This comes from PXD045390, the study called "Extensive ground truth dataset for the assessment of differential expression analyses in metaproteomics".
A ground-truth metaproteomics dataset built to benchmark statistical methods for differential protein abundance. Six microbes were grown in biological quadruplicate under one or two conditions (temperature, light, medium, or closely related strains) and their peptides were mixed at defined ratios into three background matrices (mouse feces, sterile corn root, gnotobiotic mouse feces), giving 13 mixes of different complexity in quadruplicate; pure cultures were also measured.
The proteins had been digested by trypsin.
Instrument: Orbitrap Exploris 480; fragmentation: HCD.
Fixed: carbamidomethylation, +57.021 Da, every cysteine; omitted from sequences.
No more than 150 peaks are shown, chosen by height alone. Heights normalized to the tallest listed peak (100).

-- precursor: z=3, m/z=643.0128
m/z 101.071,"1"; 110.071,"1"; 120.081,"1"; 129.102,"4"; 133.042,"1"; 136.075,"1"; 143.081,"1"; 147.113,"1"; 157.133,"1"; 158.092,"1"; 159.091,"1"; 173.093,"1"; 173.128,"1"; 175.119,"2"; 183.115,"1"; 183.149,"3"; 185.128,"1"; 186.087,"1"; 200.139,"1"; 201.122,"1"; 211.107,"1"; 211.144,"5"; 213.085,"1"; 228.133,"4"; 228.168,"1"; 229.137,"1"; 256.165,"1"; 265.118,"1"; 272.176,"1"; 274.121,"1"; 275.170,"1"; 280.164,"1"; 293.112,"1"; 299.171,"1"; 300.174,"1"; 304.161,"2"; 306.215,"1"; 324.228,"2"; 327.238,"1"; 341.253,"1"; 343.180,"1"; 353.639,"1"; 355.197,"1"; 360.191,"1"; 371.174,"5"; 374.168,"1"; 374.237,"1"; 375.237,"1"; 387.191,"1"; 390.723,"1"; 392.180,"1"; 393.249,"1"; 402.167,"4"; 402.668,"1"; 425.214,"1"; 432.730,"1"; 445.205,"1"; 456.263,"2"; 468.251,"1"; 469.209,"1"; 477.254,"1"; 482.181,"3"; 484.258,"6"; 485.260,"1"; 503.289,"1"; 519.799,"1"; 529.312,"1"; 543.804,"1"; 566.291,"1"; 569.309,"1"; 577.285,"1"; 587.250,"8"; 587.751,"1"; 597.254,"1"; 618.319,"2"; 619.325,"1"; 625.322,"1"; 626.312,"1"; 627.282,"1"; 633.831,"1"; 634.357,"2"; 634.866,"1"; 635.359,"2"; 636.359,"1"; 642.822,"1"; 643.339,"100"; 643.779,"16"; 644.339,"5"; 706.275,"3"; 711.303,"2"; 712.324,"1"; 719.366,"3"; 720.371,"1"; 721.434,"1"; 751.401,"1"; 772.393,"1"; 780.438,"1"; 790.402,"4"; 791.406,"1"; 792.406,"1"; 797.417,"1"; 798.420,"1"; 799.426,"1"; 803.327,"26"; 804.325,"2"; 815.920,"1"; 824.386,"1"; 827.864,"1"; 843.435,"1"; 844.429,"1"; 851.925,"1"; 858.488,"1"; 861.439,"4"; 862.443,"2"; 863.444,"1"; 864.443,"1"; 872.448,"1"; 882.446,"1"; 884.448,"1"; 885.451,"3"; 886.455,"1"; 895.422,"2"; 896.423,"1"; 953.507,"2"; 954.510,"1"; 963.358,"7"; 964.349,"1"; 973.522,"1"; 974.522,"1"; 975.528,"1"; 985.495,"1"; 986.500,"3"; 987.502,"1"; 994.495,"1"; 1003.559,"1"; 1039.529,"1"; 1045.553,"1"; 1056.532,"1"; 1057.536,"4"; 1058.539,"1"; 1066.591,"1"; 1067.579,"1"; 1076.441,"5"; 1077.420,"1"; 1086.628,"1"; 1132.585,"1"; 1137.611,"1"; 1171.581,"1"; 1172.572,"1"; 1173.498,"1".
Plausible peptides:
1) VKVPDQQSALAATDQTVR (confidence 0.99)
Elemental formula: C81H139N25O29; Calculated mass: 1926.0171 Da; Backbone bonds with an ion: 12 of 17; Neutral mass: 1926.017 Da; Residues whose order the peaks leave open: V1-K2, P4-Q7, T16-V17
Fragment matches: 101.071 imm(Q), 158.092 y1-NH3, 175.119 y1, 211.144 b2-NH3, 228.168 b2, 327.238 b3, 360.191 y6++, 375.237 y3, 387.191 y7-NH3++, 432.730 b8-H2O++, 468.251 b9-H2O++, 477.254 b9++, 503.289 y4, 618.319 y5, 619.325 y5 isotope, 719.366 y6, 720.371 y6 isotope, 772.393 y7-H2O, 790.402 y7, 791.406 y7 isotope, 792.406 y7 2nd isotope, 843.435 y8-H2O, 861.439 y8, 862.443 y8 isotope, 863.444 y8 2nd isotope, 864.443 y8 3rd isotope, 953.507 b9, 954.510 b9 isotope, 974.522 y9, 975.528 y9 isotope, 1045.553 y10, 1066.591 b10, 1132.585 y11
Likely also present: LPLCPPCGGCR/2 at m/z 643.79, with 324.228 b3, 484.258 b4, 706.275 y6, 803.327 y7, 963.358 y8, 1076.441 y9, 1173.498 y10